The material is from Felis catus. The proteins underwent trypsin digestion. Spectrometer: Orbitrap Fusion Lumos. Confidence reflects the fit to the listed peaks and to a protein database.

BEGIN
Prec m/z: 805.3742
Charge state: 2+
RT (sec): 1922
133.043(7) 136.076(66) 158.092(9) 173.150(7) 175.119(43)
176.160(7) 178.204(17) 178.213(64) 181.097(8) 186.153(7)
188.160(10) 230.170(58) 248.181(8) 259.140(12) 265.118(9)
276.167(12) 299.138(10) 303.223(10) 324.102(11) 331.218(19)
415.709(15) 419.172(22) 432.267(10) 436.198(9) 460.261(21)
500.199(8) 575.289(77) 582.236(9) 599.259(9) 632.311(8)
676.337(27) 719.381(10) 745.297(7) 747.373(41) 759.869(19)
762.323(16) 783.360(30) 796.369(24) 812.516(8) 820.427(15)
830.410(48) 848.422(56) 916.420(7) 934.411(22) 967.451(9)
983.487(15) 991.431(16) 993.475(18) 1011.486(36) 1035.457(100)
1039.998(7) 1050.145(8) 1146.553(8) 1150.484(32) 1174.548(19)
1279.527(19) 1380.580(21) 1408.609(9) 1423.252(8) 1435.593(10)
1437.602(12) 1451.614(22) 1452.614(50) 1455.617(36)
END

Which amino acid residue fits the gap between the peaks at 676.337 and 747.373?
They sit 71.036 apart, and that matches alanine (A) (residue mass 71.037).

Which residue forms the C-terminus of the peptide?
It is arginine (R).

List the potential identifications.
(tmt)-TEDTATYYC(cam)TR 0.99

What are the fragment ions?
175.119: y1
276.167: y2
436.198: y3
599.259: y4
762.323: y5
934.411: y7
1035.457: y8
1150.484: y9
1279.527: y10
331.218: b1
460.261: b2
575.289: b3
676.337: b4
747.373: b5
848.422: b6
1011.486: b7
1174.548: b8
158.092: y1-NH3
259.140: y2-NH3
419.172: y3-NH3
582.236: y4-NH3
745.297: y5-NH3
830.410: b6-H2O
993.475: b7-H2O
303.223: a1
432.267: a2
719.381: a5
820.427: a6
983.487: a7
1146.553: a8
796.369: precursor-H2O++
265.118: int(TY)
324.102: int(YC(cam))
133.043: imm. C(cam)
136.076: imm. Y
230.170: intact tag

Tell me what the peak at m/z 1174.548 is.
That's b8 at m/z 1174.548, in other words the first 8 residues (TEDTATYY), charge 1+.

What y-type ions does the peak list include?
y1, y2, y3, y4, y5, y7, y8, y9 and y10.